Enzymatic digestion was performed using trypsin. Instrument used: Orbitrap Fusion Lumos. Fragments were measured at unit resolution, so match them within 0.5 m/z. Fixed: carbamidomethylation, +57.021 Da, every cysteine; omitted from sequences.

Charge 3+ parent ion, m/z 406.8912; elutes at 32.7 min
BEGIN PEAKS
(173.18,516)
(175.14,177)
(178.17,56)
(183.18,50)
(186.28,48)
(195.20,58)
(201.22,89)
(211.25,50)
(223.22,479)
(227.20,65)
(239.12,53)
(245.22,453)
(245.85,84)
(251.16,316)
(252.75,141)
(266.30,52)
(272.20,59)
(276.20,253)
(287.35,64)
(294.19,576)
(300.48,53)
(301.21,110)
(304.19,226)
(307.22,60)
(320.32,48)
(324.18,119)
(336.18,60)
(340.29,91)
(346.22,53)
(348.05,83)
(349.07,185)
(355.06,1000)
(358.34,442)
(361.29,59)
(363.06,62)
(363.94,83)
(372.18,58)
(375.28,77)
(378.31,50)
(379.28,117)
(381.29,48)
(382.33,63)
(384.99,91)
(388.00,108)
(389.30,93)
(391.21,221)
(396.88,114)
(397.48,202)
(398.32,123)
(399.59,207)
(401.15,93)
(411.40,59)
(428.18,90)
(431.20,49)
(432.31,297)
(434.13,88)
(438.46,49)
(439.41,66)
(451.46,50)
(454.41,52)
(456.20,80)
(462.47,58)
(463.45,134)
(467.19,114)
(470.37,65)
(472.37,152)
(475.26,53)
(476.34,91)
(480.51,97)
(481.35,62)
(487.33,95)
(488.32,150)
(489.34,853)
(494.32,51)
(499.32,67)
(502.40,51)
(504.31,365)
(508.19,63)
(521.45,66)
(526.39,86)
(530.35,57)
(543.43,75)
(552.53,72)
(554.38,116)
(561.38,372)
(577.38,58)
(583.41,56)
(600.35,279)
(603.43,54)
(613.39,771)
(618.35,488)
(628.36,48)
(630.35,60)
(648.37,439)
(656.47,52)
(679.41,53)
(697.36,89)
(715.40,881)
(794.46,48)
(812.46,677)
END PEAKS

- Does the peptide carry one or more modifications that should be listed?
  Negative.

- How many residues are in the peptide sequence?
  11 amino acid residues.

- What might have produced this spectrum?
  GVHIPPEGKER
Assignment confidence: near certain

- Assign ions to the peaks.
  175.14	y1
304.19	y2
432.31	y3
489.34	y4
245.22	y4++
618.35	y5
715.40	y6
358.34	y6++
812.46	y7
463.45	y8++
355.06	y9+++
294.19	b3
504.31	b5
252.75	b5++
600.35	y5-H2O
276.20	b3-H2O
389.30	b4-H2O
583.41	b6-H2O
379.28	a4
401.15	prec-H2O+++

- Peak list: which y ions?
  y1, y2, y3, y4, y5, y6, y7, y8 and y9.

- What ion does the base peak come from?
  The m/z 355.06 peak is y9+++, meaning the last 9 residues (HIPPEGKER), charge 3+.

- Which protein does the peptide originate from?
  Protein phosphatase 1 regulatory subunit 1A (PPP1R1A, A0ABM5FPM7), residues 184 to 194.